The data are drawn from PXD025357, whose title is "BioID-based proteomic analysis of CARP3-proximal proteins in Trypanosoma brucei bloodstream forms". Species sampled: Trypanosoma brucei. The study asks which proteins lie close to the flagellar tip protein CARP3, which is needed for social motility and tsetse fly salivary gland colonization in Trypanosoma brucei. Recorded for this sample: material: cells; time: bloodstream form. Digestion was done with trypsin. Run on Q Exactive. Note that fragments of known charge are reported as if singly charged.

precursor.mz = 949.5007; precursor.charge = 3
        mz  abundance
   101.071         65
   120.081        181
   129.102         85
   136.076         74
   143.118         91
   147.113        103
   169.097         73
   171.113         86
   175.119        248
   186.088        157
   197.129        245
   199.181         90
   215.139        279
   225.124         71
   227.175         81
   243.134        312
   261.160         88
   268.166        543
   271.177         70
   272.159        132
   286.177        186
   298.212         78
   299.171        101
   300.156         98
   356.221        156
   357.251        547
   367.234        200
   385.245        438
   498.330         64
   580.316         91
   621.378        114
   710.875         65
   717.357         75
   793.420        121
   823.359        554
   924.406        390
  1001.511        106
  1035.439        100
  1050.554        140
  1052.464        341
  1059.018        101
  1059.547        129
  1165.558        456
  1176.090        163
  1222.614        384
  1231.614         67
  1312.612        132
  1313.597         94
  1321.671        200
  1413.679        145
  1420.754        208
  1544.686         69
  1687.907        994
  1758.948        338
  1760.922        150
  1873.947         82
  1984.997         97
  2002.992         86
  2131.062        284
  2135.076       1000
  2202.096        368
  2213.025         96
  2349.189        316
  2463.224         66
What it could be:
- LTAVLFAEQDAPAVVVGDEKGDVTVFR, 0.99
Modified residues: none | Chemical formula: C128H204N32O41 | Cleavages seen: 17 of 26 | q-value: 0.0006 | Source protein: Dynein axonemal intermediate chain 4 (28H13.380, Q586W0) | Order not fixed by the main ion series: L1-T2, P12-V14, G17-D18, E19-K20, G21-D22, V23-F26
Fragment ions: {"101.071": "immonium Q", "120.081": "immonium F", "143.118": "internal-AV-CO", "169.097": "internal-AP", "171.113": "internal-AV", "175.119": "y1+", "197.129": "b2-H2O+", "215.139": "b2+", "261.160": "internal-LF", "268.166": "b3-H2O+", "272.159": "internal-TAV", "286.177": "b3+", "298.212": "internal-VVV", "357.251": "a4+", "367.234": "b4-H2O+", "385.245": "b4+", "498.330": "b5+", "621.378": "y5+", "710.875": "y13++", "793.420": "y7+", "1001.511": "y19++", "1050.554": "y9+", "1222.614": "y11+", "1231.614": "y23++", "1321.671": "y12+", "1420.754": "y13+", "1687.907": "y16+", "1758.948": "y17+", "1873.947": "y18+", "1984.997": "y19-NH3+", "2131.062": "y20+", "2202.096": "y21+", "2349.189": "y22+"}